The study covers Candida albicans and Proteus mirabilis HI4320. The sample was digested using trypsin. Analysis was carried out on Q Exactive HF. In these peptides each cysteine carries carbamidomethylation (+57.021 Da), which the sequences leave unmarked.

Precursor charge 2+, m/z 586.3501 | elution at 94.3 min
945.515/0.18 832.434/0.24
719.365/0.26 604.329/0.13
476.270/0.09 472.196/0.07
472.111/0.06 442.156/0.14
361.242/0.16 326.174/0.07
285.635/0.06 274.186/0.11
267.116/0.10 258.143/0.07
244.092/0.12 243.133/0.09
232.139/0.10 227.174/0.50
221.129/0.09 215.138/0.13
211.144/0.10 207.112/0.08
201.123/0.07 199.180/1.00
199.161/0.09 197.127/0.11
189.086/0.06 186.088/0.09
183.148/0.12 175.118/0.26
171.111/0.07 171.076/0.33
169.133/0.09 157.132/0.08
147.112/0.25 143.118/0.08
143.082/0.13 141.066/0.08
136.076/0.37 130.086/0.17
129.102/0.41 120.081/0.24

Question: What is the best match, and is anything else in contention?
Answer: {"LLIIDQDTLK": "99%"}

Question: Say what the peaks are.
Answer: y1 at 147.112 | y3 at 361.242 | y4 at 476.270 | y5 at 604.329 | y6 at 719.365 | y7 at 832.434 | y8 at 945.515 | b2 at 227.174 | y1-H2O at 129.102 | y1-NH3 at 130.086 | a2 at 199.180 | TL-H2O internal at 197.127 | TL internal at 215.138 | DQ internal at 244.092

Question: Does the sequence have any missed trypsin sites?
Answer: No site was missed.